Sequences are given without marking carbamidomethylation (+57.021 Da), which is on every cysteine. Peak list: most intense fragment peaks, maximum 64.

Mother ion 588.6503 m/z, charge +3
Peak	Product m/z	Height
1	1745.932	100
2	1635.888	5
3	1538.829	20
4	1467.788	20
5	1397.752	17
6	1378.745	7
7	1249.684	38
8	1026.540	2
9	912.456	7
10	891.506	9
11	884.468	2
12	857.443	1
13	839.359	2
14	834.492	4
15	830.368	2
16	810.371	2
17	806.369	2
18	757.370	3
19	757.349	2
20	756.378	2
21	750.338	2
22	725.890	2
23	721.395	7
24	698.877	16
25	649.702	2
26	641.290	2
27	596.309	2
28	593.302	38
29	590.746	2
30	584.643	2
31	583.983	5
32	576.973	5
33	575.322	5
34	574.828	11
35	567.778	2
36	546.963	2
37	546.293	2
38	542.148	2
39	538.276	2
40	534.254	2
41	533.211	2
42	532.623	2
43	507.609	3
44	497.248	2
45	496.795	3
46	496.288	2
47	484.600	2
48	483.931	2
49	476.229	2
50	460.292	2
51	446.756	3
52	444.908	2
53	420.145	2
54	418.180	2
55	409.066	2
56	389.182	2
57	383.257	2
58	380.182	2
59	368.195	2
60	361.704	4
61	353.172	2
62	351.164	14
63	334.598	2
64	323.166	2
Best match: QPAAFTGTVGIKPTYGR, firm
PTMs: none
Elemental formula: C80H126N22O23
Protein: Glutamyl-tRNA(Gln) amidotransferase subunit A (gatA, B8GZJ5)
Location: 184-200
Species: Caulobacter vibrioides
Annotated peaks: 351.164 b_4-17; 368.195 b_4; 497.248 b_5-18; 574.828 y_11(2+); 593.302 y_5; 698.877 y_13(2+); 721.395 y_6; 725.890 y_14-17(2+); 756.378 b_8-18; 757.349 b_8-17; 834.492 y_7; 891.506 y_8; 912.456 b_10-18; 1026.540 b_11-17; 1249.684 y_12; 1378.745 y_13-18; 1467.788 y_14; 1538.829 y_15; 1635.888 y_16

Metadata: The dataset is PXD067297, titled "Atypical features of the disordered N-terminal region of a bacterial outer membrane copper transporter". The biological source of the sample is Caulobacter vibrioides NA1000. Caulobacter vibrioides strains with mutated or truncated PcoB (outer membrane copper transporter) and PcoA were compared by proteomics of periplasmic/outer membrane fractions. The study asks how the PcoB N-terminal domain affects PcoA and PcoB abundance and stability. The sample: strain: NA1000; medium: PYE. Protein digestion was performed with trypsin. The mass spectrometer used for acquisition was timsTOF Pro.